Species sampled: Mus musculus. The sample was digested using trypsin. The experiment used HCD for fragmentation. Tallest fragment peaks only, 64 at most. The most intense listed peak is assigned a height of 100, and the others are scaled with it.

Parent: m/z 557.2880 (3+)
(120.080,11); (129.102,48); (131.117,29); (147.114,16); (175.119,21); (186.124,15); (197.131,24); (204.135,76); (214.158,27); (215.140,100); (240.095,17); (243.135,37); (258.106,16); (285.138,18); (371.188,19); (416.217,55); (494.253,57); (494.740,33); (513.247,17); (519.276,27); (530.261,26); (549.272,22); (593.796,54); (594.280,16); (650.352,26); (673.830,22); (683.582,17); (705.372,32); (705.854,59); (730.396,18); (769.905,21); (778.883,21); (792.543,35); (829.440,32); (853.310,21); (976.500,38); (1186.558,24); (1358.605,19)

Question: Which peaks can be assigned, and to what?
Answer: 147.114 is y1 | 204.135 is y2 | 416.217 is y4 | 530.261 is y5 | 593.796 is y11++ | 778.883 is y14++ | 243.135 is b2 | 371.188 is b3 | 129.102 is y1-H2O | 186.124 is y2-H2O | 549.272 is y10-H2O++ | 705.854 is y13-NH3++ | 215.140 is a2

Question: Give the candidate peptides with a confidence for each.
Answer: LEQIAEEQKANPDGK, 0.99

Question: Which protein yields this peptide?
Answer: RNA-binding protein Raly (Raly, Q64012), residues 208 to 222.

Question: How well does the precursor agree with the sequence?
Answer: Against the calculated m/z of 557.2846, the error is +6.2 ppm.

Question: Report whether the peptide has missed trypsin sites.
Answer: Yes, 1; the enzyme did not cut after K9.